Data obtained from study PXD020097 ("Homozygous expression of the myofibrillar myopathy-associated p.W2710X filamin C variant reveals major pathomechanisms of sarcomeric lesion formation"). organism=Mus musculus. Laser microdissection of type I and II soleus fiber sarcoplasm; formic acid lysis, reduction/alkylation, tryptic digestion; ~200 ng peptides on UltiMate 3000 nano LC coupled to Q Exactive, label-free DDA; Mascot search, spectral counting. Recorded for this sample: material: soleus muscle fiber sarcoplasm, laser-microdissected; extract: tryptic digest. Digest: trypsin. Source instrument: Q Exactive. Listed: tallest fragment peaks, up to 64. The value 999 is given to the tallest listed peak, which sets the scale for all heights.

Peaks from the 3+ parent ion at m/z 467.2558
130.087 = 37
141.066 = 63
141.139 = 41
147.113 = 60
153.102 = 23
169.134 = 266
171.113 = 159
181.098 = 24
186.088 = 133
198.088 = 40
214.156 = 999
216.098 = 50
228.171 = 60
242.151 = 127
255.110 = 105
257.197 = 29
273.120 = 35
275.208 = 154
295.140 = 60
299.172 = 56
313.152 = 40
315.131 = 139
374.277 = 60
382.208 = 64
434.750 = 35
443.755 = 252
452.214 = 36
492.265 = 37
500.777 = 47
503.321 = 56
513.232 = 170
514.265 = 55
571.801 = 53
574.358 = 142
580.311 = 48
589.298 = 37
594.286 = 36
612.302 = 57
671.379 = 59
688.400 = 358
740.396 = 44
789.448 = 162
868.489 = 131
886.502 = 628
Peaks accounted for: 130.09 [y1-NH3], 147.11 [y1], 171.11 [int(LG)], 186.09 [int(NA)], 198.09 [int(TN-H2O)], 214.16 [a2], 216.10 [int(TN)], 228.17 [int(VK)], 242.15 [b2], 255.11 [int(GTN-H2O)], 257.20 [y2-H2O], 273.12 [int(GTN)], 275.21 [y2], 295.14 [int(TNP-H2O)], 299.17 [b3], 313.15 [int(TNP)], 315.13 [int(NAE)], 374.28 [y3], 382.21 [b4-H2O], 434.75 [y8-H2O++], 443.76 [y8++], 492.27 [y9-NH3++], 500.78 [y9++], 503.32 [y4], 513.23 [int(PTNAE)], 514.27 [b5], 574.36 [y5], 594.29 [b6-NH3], 612.30 [int(PTNAEV)], 671.38 [y6-NH3], 688.40 [y6], 789.45 [y7], 868.49 [y8-H2O], 886.50 [y8]
Best match: [+57.0215]-ALGTNPTNAEVKK, likely, 70%
Observed mass: 1398.746 Da